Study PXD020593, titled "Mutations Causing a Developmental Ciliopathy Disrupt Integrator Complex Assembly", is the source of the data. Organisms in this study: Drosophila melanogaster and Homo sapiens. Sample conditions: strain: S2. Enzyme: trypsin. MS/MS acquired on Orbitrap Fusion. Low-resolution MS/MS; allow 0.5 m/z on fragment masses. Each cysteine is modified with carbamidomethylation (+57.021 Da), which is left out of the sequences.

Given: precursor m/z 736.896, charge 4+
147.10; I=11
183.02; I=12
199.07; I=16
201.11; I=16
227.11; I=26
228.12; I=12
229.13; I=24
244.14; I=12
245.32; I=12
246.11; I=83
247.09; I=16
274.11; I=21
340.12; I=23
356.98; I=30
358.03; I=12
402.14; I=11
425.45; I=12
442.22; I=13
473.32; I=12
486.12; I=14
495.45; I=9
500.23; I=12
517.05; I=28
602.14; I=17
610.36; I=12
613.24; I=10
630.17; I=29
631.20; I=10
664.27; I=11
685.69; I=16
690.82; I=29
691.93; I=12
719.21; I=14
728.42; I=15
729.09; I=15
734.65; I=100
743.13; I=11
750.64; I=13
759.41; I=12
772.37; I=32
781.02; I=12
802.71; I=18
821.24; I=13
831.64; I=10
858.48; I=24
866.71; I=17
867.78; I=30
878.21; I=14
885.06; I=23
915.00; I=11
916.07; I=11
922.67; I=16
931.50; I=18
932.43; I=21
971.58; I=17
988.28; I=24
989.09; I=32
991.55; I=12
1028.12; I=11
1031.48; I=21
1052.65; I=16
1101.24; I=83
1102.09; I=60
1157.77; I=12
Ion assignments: y1 147.10, y4 486.12, y7²⁺ 442.22, y13²⁺ 759.41, y15²⁺ 831.64, y18²⁺ 988.28, y19²⁺ 1052.65, y20²⁺ 1101.24, y20³⁺ 734.65, y21²⁺ 1157.77, y21³⁺ 772.37, b2 274.11, b3 402.14, b4 517.05, b5 630.17, b6 743.13, b5-NH3 613.24, a2 246.11, y6-H2O or y20-H2O³⁺ 728.42, b5+i 631.20
Call: CIQDILPELEAGSHPEALSHFLLLLK via the M+1 peak
Confidence: very likely, 90%
Alternative assignments: n/a
Elemental formula: C134H215N33O39S
Calculated monoisotopic mass: 2942.5576 Da
Explained intensity: 41%
Backbone bonds with an ion: 12 of 25
Protein match: Integrator complex subunit 3 (IntS3, Q7PLS8)
Residues: 839-864
Species: Drosophila melanogaster
Precursor neutral mass: 2943.555 Da (M+1 peak)
Stretches of unproven order: C1-I2, L9-A11, G12-S13, H14-S19, H20-L22